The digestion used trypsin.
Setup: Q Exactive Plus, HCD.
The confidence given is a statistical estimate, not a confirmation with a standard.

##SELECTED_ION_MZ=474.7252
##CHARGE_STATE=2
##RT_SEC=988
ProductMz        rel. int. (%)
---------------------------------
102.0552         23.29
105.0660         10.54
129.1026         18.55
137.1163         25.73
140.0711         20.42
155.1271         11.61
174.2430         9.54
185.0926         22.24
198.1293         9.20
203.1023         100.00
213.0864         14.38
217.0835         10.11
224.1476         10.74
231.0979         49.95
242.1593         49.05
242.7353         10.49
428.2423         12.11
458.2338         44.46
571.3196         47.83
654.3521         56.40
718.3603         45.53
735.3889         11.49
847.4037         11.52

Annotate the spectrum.
mz,ion
155.1271,y1 +K[Label:13C(6)15N(2)]
242.1593,y2 +S
458.2338,y4 +SE
571.3196,y5 +L
718.3603,y6 +M[Oxidation]
847.4037,y7 +E
231.0979,b2 +TE
137.1163,y1-H2O
224.1476,y2-H2O
654.3521,y6-CH4SO
213.0864,b2-H2O
203.1023,a2
217.0835,internal-SE
102.0552,imm E

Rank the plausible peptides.
#1 TEM[Oxidation]LSESK[Label:13C(6)15N(2)] | almost certain, 99%

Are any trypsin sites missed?
None were missed.

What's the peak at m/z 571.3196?
You are looking at y5 at m/z 571.3196, which corresponds to the last 5 residues (LSESK), charge 1+.